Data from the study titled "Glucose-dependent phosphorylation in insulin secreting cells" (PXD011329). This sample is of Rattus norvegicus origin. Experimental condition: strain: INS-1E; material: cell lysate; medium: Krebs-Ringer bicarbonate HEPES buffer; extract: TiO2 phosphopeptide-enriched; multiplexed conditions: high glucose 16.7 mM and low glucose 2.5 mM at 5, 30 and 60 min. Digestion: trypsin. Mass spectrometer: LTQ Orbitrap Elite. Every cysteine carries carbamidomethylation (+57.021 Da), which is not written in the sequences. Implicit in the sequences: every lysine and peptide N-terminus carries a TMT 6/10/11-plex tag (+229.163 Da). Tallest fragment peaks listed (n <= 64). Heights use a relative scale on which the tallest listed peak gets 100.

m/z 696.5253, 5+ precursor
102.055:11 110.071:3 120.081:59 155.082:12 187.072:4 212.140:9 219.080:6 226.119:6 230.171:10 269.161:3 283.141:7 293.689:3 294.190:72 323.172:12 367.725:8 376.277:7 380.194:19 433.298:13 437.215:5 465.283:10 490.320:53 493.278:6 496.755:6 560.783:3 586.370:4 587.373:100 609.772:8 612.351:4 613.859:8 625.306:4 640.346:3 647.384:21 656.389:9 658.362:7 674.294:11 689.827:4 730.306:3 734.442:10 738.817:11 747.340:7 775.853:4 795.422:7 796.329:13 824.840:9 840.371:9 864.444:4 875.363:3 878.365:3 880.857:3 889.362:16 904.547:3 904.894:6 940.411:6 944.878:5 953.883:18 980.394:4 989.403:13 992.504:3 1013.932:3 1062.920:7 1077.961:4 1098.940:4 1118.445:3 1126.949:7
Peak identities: {"y1": 376.277, "y2": 433.298, "y3": 490.320, "y4": 587.373, "y4^2": 294.190, "y5": 734.442, "y5^2": 367.725, "y7": 904.547, "y10^2": 613.859, "b4": 658.362, "b5": 795.422, "b8^2": 609.772, "b9^2": 674.294, "b10^2": 738.817, "b11^2": 796.329, "b12^2": 824.840, "b13^2": 889.362, "b14^2": 953.883, "b15^2": 989.403, "b16^2": 1062.920, "b18^2": 1126.949, "b4-18": 640.346, "b6-98": 864.444, "b7-98": 992.504, "b7-98^2": 496.755, "b8-98^2": 560.783, "b9-98^2": 625.306, "b10-98^2": 689.827, "b10-17^2": 730.306, "b11-98^2": 747.340, "b12-98^2": 775.853, "b13-98^2": 840.371, "b14-98^2": 904.894, "b14-18^2": 944.878, "b15-98^2": 940.411, "b15-18^2": 980.394, "b16-98^2": 1013.932, "b18-98^2": 1077.961, "b18-17^2": 1118.445, "int GP": 155.082, "int GE": 187.072, "int AM(ox)": 219.080, "int PQ": 226.119, "int PQG": 283.141, "int PPQ": 323.172, "int LEH": 380.194, "int PPQGL": 493.278, "E immonium": 102.055, "H immonium": 110.071, "F immonium": 120.081, "tag ion": 230.171}
Best match: GELEHS(ph)QQEEDGEEAM(ox)AGPPQGLFPGGK, 99%
Modifications: phosphorylation on S6 and oxidation on M16 | Elemental formula: C139[13C]8H227N36[15N]2O55PS | Bonds covered: 18 of 27 | Protein match: Chromogranin-A (Chga, P10354) | Organism: Rattus norvegicus